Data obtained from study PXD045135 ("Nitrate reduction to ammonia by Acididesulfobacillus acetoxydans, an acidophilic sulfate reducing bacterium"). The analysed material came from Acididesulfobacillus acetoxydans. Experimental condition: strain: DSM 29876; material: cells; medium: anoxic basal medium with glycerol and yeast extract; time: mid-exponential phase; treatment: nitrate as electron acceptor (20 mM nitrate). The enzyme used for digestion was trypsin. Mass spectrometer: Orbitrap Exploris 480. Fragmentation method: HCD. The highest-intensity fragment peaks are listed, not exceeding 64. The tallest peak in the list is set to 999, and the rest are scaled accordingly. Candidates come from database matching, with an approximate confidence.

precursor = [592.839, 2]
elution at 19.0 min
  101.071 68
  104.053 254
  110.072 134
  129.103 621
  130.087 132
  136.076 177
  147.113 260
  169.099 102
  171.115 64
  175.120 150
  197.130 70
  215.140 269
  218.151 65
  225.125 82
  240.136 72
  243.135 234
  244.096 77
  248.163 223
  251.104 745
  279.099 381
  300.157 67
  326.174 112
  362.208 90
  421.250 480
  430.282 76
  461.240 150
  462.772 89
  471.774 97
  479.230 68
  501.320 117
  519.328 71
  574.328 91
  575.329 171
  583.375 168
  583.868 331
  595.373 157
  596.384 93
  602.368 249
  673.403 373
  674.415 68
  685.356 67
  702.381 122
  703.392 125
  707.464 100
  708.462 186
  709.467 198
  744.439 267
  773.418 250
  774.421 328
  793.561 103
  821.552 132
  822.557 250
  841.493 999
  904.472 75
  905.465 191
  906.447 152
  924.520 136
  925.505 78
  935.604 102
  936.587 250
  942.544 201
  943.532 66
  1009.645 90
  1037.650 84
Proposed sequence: ELTPAATAALAR, confident, 99%
PTMs: none; Calculated mass: 1183.6561 Da; Cleavages seen: 8 of 11; Protein match: L-lysine 2,3-aminomutase (DEACI_2443, A0A8S0WP87); Location: 237-248; Organism: Acididesulfobacillus acetoxydans; Precursor neutral mass: 1183.663 Da
Peak labels: y1 at 175.120, a2 at 215.140, b2-H2O at 225.125, int(PAA) at 240.136, b2 at 243.135, b3-H2O at 326.174, y9 2+ at 421.250, y4 at 430.282, y10-H2O 2+ at 462.772, y10 2+ at 471.774, y5 at 501.320, y6 at 602.368, y7 at 673.403, y8 at 744.439, y9 at 841.493, y10-H2O at 924.520, y10-NH3 at 925.505, y10 at 942.544